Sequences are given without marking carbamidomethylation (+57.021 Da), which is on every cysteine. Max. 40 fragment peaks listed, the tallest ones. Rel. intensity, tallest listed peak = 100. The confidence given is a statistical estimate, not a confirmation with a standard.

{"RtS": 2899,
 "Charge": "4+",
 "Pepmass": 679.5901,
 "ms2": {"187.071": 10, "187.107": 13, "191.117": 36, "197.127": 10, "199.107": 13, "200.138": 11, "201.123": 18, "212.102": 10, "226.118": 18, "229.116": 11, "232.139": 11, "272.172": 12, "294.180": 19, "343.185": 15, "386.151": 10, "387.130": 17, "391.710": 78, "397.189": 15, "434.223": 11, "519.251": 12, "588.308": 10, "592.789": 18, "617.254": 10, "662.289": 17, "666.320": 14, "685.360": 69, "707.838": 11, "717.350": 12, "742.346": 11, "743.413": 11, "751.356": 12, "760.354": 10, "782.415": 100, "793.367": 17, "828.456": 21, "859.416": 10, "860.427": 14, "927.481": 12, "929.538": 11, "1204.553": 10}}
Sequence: AKAESEHGVQFFTSVSDLPPVQEGR
Certainty: fairly confident, 90%
Competing matches: none
Formula: C119H183N33O40
Theoretical neutral mass: 2714.3300 Da
Matched intensity: 60%
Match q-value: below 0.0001
Organism: Phaeodactylum tricornutum
Measured neutral mass: 2714.331 Da
Residues the ladder does not order: A1-K2, A3-Q10, T13-S14, V15-L18, V21-E23, G24-R25
Fragment assignments: 232.139 [y2], 588.308 [y5], 685.360 [y6], 343.185 [y6(2+)], 782.415 [y7], 391.710 [y7(2+)], 200.138 [b2], 519.251 [b10(2+)], 592.789 [b11(2+)], 666.320 [b12(2+)], 760.354 [b14(2+)], 707.838 [b13-18(2+)], 751.356 [b14-18(2+)], 187.071 [internal EG], 187.107 [internal SV], 197.127 [internal PV], 201.123 [internal DL-28], 229.116 [internal DL], 294.180 [internal PPV]

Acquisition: Biological source: Phaeodactylum tricornutum. Experimental condition: material: cells. Digestion: trypsin. The mass spectrometer used for acquisition was Q Exactive Plus.